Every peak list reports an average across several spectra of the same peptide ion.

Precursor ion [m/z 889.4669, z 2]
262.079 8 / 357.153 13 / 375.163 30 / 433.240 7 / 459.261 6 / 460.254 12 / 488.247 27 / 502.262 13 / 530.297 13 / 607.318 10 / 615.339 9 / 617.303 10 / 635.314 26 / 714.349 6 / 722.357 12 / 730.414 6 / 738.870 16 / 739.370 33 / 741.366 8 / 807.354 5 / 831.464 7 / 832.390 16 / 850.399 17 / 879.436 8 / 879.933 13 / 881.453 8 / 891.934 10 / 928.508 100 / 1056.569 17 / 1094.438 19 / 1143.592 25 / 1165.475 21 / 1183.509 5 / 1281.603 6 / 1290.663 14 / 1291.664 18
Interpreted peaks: [(459.26, "y(4)"), (530.30, "y(5)"), (730.41, "y(7)"), (831.46, "y(8)"), (928.51, "y(9)"), (1056.57, "y(10)"), (1143.59, "y(11)"), (1290.66, "y(12)"), (262.08, "b(2)"), (375.16, "b(3)"), (488.25, "b(4)"), (635.31, "b(5)"), (722.36, "b(6)"), (850.40, "b(7)"), (357.15, "b(3)-H2O"), (617.30, "b(5)-H2O"), (832.39, "b(7)-H2O"), (460.25, "a(4)"), (607.32, "a(5)"), (1291.66, "y(12) 13C")]
Assignment: C[+57.0215]TLLFSQPTTVAANVR - 99%
Modifications: carbamidomethylation on C1
Molecular formula: C77H128N22O24S
Calculated mass: 1776.9193 Da
Explained intensity: 67%
Residues whose order the peaks leave open: C1-T2, T10-V11, A13-R16

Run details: Taxonomy: Zea mays. The spectra were recorded with CID fragmentation.